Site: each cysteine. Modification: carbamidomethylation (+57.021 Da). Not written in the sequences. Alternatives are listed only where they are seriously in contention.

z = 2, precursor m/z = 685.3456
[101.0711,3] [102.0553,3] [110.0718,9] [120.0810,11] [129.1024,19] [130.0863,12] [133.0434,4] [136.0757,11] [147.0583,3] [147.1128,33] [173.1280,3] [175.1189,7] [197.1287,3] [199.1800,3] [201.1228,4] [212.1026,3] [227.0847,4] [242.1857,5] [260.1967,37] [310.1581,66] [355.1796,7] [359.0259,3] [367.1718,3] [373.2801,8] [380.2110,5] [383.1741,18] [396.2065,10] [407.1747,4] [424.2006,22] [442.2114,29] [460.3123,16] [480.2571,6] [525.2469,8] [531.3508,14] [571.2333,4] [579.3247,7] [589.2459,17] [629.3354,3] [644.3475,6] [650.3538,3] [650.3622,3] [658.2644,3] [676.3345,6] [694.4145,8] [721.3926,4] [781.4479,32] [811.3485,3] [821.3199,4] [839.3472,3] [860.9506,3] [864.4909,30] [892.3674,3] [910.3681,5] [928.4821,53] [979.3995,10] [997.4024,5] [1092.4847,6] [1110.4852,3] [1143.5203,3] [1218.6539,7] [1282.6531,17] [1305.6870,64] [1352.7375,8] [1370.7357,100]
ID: SK(+226.08)M(+15.99)SYASILK
Confidence: leaning
Identified fragments: 147.1128 -> y1, 260.1967 -> y2, 373.2801 -> y3, 460.3123 -> y4, 531.3508 -> y5, 694.4145 -> y6, 781.4479 -> y7, 928.4821 -> y8, 1282.6531 -> y9, 442.2114 -> b2, 589.2459 -> b3, 839.3472 -> b5, 910.3681 -> b6, 997.4024 -> b7, 1110.4852 -> b8, 129.1024 -> y1-H2O, 130.0863 -> y1-NH3, 242.1857 -> y2-H2O, 1218.6539 -> y9-CH4SO, 424.2006 -> b2-H2O, 525.2469 -> b3-CH4SO, 571.2333 -> b3-H2O, 658.2644 -> b4-H2O, 892.3674 -> b6-H2O, 979.3995 -> b7-H2O, 1092.4847 -> b8-H2O, 811.3485 -> a5, 676.3345 -> parent-H2O^2, 173.1280 -> SI-CO internal, 201.1228 -> SI internal, 136.0757 -> imm(Y)

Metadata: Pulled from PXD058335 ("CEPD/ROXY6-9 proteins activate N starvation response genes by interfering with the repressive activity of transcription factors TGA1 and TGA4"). organism=Arabidopsis thaliana. Experimental condition: strain: Col-0; material: root; treatment: biotin 150 µM, 1 h; extract: streptavidin pull-down of biotinylated proteins. Proteins were proteolysed with trypsin. MS/MS acquired on Q Exactive HF. Fragment m/z values are singly charged equivalents where a charge could be assigned, and as recorded otherwise.